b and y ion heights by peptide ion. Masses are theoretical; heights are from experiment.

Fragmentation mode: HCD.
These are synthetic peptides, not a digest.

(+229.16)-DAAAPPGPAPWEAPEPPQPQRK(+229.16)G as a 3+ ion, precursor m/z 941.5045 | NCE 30
345.1971   13 (b1)
407.7585   5 (y5 2+)
416.2343   12 (b2)
433.2972   2 (y2)
471.7878   2 (y6 2+)
487.2714   37 (b3)
520.3141   3 (y7 2+)
558.3085   100 (b4)
568.8405   97 (y8 2+)
655.3613   11 (b5)
681.8882   20 (y10 2+)
717.4067   20 (y11 2+)
781.9280   4 (y12 2+)
809.4355   16 (b7)
814.5096   6 (y5)
906.4882   1 (b8)
923.4941   23 (y14 2+)
959.0126   1 (y15 2+)
977.5254   21 (b9)
1007.5390   5 (y16 2+)
1036.0498   6 (y17 2+)
1039.6210   3 (y7)
1084.5762   10 (y18 2+)
1133.1025   39 (y19 2+)
1136.6737   24 (y8)
1168.6211   4 (y20 2+)
1204.1396   1 (y21 2+)
1265.7163   1 (y9)
1362.7692   17 (y10)
1389.7001   2 (b12)
1433.8063   6 (y11)
1460.7372   2 (b13)
1562.8489   2 (y12)
1686.8325   2 (b15)
1748.9281   1 (y13)
1845.9810   2 (y14)

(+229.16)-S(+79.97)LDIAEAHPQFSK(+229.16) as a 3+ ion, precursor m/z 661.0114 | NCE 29
369.7210   3 (y4 2+)
376.2757   12 (y1)
397.1686   7 (b1)
418.2474   100 (y5 2+)
463.3078   22 (y2)
486.7769   13 (y6 2+)
522.2954   26 (y7 2+)
573.7733   31 (b8 2+)
586.8167   2 (y8 2+)
610.3762   46 (y3)
625.2796   12 (b3)
678.8773   15 (y10 2+)
686.3290   6 (b10 2+)
736.3907   3 (y11 2+)
738.3636   7 (b4)
738.4348   8 (y4)
759.8632   3 (b11 2+)
792.9328   5 (y12 2+)
809.4008   7 (b5)
835.4875   91 (y5)
938.4434   14 (b6)
972.5464   2 (y6)
1009.4805   25 (b7)
1146.5394   7 (b8)

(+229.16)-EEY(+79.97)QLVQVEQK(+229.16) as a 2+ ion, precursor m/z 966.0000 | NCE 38
359.2128   71 (b1)
376.2757   100 (y1)
488.2554   61 (b2)
504.3343   77 (y2)
633.3769   73 (y3)
731.2850   38 (b3)
732.4453   50 (y4)
859.3436   82 (b4)
860.5039   58 (y5)
959.5723   39 (y6)
972.4277   83 (b5)
1071.4961   58 (b6)
1072.6564   18 (y7)
1199.5547   38 (b7)
1298.6230   14 (b8)
1427.6656   13 (b9)
1443.7446   3 (y9)
1555.7242   5 (b10)

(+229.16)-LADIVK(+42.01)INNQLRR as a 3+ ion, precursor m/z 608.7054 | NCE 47
175.1190   37 (y1)
331.2201   1 (y2)
343.2543   13 (b1)
343.7065   1 (y5 2+)
400.7279   1 (y6 2+)
414.2914   9 (b2)
444.3041   1 (y3)
457.2700   2 (y7 2+)
529.3184   100 (b3)
542.3227   2 (y8 2+)
591.8569   1 (y9 2+)
642.4024   33 (b4)
648.3989   5 (y10 2+)
741.4708   15 (b5)
800.4485   2 (y6)
911.5764   4 (b6)
1083.6382   1 (y8)

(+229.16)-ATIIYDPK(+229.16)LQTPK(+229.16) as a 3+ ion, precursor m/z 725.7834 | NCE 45
301.2073   49 (b1)
376.2757   33 (y1)
402.2550   93 (b2)
473.3285   100 (y2)
515.3391   74 (b3)
574.3762   15 (y3)
586.8920   5 (y6 2+)
628.4232   38 (b4)
635.4184   31 (y7 2+)
680.9156   4 (b8 2+)
702.4348   8 (y4)
791.4865   9 (b5)
815.5188   11 (y5)
906.5134   36 (b6)
1269.8295   2 (y7)

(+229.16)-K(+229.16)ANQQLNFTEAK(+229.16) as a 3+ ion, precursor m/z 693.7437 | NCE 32
294.2177   3 (b1 2+)
329.7362   3 (b2 2+)
339.2052   1 (y4 2+)
376.2757   18 (y1)
386.7577   8 (b3 2+)
447.3128   32 (y2)
450.7870   21 (b4 2+)
514.8163   100 (b5 2+)
571.3583   68 (b6 2+)
576.3555   31 (y3)
587.4281   4 (b1)
628.3798   84 (b7 2+)
658.4652   1 (b2)
677.4031   54 (y4)
701.9140   34 (b8 2+)
752.4378   18 (b9 2+)
772.5081   5 (b3)
816.9591   14 (b10 2+)
824.4716   31 (y5)
852.4777   6 (b11 2+)
900.5667   7 (b4)
938.5145   42 (y6)
1028.6252   9 (b5)
1051.5985   18 (y7)
1141.7094   6 (b6)
1179.6571   4 (y8)
1255.7523   4 (b7)
1402.8207   1 (b8)
1492.7958   1 (y11)

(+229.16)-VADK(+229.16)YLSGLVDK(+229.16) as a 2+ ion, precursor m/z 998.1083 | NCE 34
329.2386   18 (b1)
376.2757   100 (y1)
400.2757   9 (b2)
491.3027   19 (y2)
515.3027   34 (b3)
574.8576   2 (b6 2+)
590.3711   9 (y3)
646.8843   2 (b8 2+)
703.4264   8 (b9 2+)
740.9606   61 (y9 2+)
752.9606   5 (b10 2+)
760.4766   11 (y5)
798.4741   5 (y10 2+)
810.4741   15 (b11 2+)
833.9926   15 (y11 2+)
847.5087   17 (y6)
872.5605   11 (b4)
960.5927   9 (y7)
1035.6239   10 (b5)
1123.6560   7 (y8)
1148.7080   9 (b6)
1235.7400   4 (b7)
1292.7615   3 (b8)
1405.8456   4 (b9)
1480.9139   6 (y9)
1504.9139   4 (b10)
1595.9409   1 (y10)
1619.9409   13 (b11)
1666.9780   2 (y11)

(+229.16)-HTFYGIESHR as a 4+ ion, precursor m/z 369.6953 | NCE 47
156.5926   14 (y2 2+)
175.1190   100 (y1)
184.1182   26 (b1 2+)
234.6420   11 (b2 2+)
312.1779   15 (y2)
367.2291   75 (b1)
399.2099   26 (y3)
468.2768   34 (b2)
528.2525   12 (y4)
615.3452   8 (b3)
698.3580   7 (y6)
778.4086   2 (b4)

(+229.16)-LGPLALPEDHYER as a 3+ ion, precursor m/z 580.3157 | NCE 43
175.1190   39 (y1)
302.6455   6 (y4 2+)
304.1616   7 (y2)
343.2543   28 (b1)
360.1590   3 (y5 2+)
400.2757   100 (b2)
424.6803   2 (y6 2+)
467.2249   16 (y3)
473.2067   11 (y7 2+)
497.3285   10 (b3)
604.2838   62 (y4)
610.4125   95 (b4)
681.4497   63 (b5)
719.3107   16 (y5)
794.5338   5 (b6)
848.3533   11 (y6)
945.4061   27 (y7)
1058.4901   2 (y8)

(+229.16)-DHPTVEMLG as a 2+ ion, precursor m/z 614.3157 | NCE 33
189.1234   4 (y2)
320.1638   1 (y3)
340.6819   13 (b4 2+)
345.1971   3 (b1)
390.2161   7 (b5 2+)
454.7374   100 (b6 2+)
482.2561   18 (b2)
520.2576   17 (b7 2+)
576.7997   1 (b8 2+)
680.3565   3 (b4)
779.4249   3 (b5)
908.4675   7 (b6)
1039.5081   3 (b7)

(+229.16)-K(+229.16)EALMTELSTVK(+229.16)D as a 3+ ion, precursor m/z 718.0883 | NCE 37
134.0448   2 (y1)
294.2177   5 (b1 2+)
358.7390   38 (b2 2+)
394.2575   61 (b3 2+)
450.7996   75 (b4 2+)
491.3027   53 (y2)
516.3198   56 (b5 2+)
566.8436   50 (b6 2+)
590.3711   29 (y3)
631.3649   100 (b7 2+)
687.9070   30 (b8 2+)
691.4188   29 (y4)
716.4707   8 (b2)
731.4230   13 (b9 2+)
778.4508   58 (y5)
781.9468   2 (b10 2+)
787.5078   11 (b3)
831.4810   2 (b11 2+)
891.5349   22 (y6)
900.5919   11 (b4)
1020.5775   9 (y7)
1031.6323   7 (b5)
1121.6251   10 (y8)
1132.6801   3 (b6)
1252.6656   5 (y9)
1261.7227   7 (b7)
1365.7496   1 (y10)
1374.8066   2 (b8)
1565.8293   2 (y12)

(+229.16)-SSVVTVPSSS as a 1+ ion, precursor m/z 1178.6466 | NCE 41
280.1139   1 (y3)
317.2022   21 (b1)
377.1667   3 (y4)
404.2343   77 (b2)
503.3027   100 (b3)
602.3711   78 (b4)
703.4188   31 (b5)

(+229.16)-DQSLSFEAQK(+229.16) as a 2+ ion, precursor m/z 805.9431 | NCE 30
345.1971   100 (b1)
376.2757   78 (y1)
473.2557   47 (b2)
504.3343   44 (y2)
560.2878   49 (b3)
575.3714   90 (y3)
673.3718   60 (b4)
704.4140   39 (y4)
760.4039   43 (b5)
851.4824   34 (y5)
907.4723   20 (b6)
938.5145   67 (y6)
1036.5149   66 (b7)
1051.5985   24 (y7)
1107.5520   33 (b8)
1138.6306   38 (y8)
1235.6106   28 (b9)
1266.6891   39 (y9)

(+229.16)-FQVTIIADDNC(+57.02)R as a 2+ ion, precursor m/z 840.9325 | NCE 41
175.1190   47 (y1)
335.1496   15 (y2)
377.2386   70 (b1)
449.1925   100 (y3)
505.2972   85 (b2)
564.2195   59 (y4)
604.3656   40 (b3)
679.2464   8 (y5)
705.4133   54 (b4)
750.2835   8 (y6)
818.4974   28 (b5)
863.3676   9 (y7)
931.5814   5 (b6)
976.4517   7 (y8)
1002.6185   3 (b7)
1077.4994   12 (y9)
1176.5677   7 (y10)
1232.6724   2 (b9)
1304.6263   5 (y11)